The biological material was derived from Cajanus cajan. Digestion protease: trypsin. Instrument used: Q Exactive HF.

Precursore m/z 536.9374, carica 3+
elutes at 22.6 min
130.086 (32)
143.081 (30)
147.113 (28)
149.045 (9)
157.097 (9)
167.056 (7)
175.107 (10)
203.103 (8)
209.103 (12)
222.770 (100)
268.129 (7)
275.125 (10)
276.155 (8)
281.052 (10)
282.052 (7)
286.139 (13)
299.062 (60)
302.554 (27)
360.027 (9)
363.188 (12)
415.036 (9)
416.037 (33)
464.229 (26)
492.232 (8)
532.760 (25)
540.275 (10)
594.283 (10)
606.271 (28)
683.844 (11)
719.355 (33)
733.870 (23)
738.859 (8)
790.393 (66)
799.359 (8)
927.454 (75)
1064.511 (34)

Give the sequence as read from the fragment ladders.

The precursor ion at m/z 536.9374 carries charge 3+, so its neutral mass is 1607.790 Da.

For the y series, read from the C-terminus and start from water plus a proton (19.018):
y1 147.113: +128.095 = K
y2 276.155: +129.042 = E
y3 363.188: +87.033 = S
y4 492.232: +129.044 = E
y5 606.271: +114.039 = N
y6 719.355: +113.084 = L/I
y7 790.393: +71.038 = A
y8 927.454: +137.061 = H
y9 1064.511: +137.057 = H
Whole peptide (MH+) minus the last y ion: 544.29 = a gap, left open

Together the steps give {544.29}HHALNESEK, with each open stretch written as its mass. L is written for L/I.

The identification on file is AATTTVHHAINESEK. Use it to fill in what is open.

The gap of 544.29 is AATTTV, calculated 544.286.
The peptide's calculated mass is 1607.790 Da.

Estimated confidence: 0.99
Fragment ions: 927.454 -> y8; 790.393 -> y7; 1064.511 -> y9; 719.355 -> y6; 130.086 -> y1-NH3; 143.081 -> b2; 147.113 -> y1; 606.271 -> y5; 464.229 -> y8++; 532.760 -> y9++; 733.870 -> y13++; 209.103 -> internal HA; 363.188 -> y3; 175.107 -> internal TT-CO; 275.125 -> internal HH; 203.103 -> internal TT; 276.155 -> y2; 492.232 -> y4